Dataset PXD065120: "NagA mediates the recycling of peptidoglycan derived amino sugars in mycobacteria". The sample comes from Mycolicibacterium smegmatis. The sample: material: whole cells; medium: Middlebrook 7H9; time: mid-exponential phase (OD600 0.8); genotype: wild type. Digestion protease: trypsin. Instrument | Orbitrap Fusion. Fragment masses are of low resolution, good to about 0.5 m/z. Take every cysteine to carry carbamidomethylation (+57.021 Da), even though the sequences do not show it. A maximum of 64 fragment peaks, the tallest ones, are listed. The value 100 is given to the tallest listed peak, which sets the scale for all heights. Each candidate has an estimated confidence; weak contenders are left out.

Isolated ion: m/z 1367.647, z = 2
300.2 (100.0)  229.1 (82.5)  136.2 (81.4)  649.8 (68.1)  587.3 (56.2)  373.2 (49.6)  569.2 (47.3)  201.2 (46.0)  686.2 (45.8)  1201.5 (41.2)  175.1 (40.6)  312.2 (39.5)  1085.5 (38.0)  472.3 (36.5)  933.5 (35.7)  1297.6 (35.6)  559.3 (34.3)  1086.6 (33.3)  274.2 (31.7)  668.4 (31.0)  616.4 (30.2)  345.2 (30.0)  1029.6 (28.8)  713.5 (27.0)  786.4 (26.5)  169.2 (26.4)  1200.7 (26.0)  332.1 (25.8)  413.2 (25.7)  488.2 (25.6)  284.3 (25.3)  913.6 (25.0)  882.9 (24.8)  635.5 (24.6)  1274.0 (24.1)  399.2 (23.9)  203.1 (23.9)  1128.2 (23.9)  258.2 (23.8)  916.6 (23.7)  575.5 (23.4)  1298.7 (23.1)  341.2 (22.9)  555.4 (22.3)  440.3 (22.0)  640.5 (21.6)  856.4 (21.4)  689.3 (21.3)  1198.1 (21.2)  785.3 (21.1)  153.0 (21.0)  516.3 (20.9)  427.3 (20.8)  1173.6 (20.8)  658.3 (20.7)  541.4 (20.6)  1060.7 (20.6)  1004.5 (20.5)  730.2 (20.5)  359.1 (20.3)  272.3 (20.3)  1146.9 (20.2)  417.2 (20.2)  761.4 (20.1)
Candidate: ETGEAVVVDPAYAADELAAALEADGMR
ID confidence: 0.90
Competing matches: nothing close
Modified residues: none
Molecular formula: C116H184N30O44S
Calculated mass: 2733.2803 Da
Explained intensity: 26%
Bond coverage: 8 of 26
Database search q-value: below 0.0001
Protein match: Glyoxalase II, GloB (MSMEI_1296, I7FXY9)
Residues: 46-72
Order not shown by the fragments: E1-E4, D9-L17, A19-M26
Peak assignments: Y immonium = 136.2, y1 = 175.1, a2 = 203.1, y3-H2O = 345.2, b4-H2O = 399.2, b4 = 417.2, b5 = 488.2, b6-H2O = 569.2, b6 = 587.3, a7 = 658.3, b7-H2O = 668.4, b7 = 686.2, b8 = 785.3, y9 = 933.5, y10 = 1004.5